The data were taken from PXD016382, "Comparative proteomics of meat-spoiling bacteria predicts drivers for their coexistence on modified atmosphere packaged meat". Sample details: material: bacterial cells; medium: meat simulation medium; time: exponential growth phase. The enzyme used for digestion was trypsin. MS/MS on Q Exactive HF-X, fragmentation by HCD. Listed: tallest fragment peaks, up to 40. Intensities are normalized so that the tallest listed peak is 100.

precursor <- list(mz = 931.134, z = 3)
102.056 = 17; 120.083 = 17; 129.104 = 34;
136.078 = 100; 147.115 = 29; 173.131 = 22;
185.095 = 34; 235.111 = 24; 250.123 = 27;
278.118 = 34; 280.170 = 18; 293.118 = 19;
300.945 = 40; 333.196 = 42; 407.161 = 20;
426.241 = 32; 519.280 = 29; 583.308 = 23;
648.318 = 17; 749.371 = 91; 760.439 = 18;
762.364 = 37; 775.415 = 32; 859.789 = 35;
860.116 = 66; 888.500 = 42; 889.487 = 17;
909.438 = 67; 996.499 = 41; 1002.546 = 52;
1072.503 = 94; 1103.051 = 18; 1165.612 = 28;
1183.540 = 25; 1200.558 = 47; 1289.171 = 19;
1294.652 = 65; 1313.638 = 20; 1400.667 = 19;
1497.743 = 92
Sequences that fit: {"GKTVEM(+15.99)LINYEPSLQYFNEWWK": "99%"}
Modifications: oxidation on M6 | Molecular formula: C131H187N29O37S | Intensity explained: 79% | Protein: Glucose-6-phosphate isomerase (pgi, A0A1D2LA04) | Residues: 264-285 | Species: Brochothrix thermosphacta | Neutral mass: 2790.380 Da | Stretches of unproven order: G1-L7
Fragment matches: 102.06 [imm E], 120.08 [imm F], 129.10 [y1-H2O], 136.08 [imm Y], 147.12 [y1], 185.10 [int. PS], 250.12 [int. NY-CO], 278.12 [int. NY], 293.12 [int. YE], 333.20 [y2], 407.16 [int. NYE], 426.24 [int. PSLQ], 519.28 [y3], 583.31 [b10^2], 648.32 [y4], 749.37 [y11^2], 762.36 [y5], 775.42 [b7], 888.50 [b8], 909.44 [y6], 1002.55 [b9], 1072.50 [y7], 1165.61 [b10], 1183.54 [y8-NH3], 1200.56 [y8], 1294.65 [b11], 1313.64 [y9], 1400.67 [y10], 1497.74 [y11]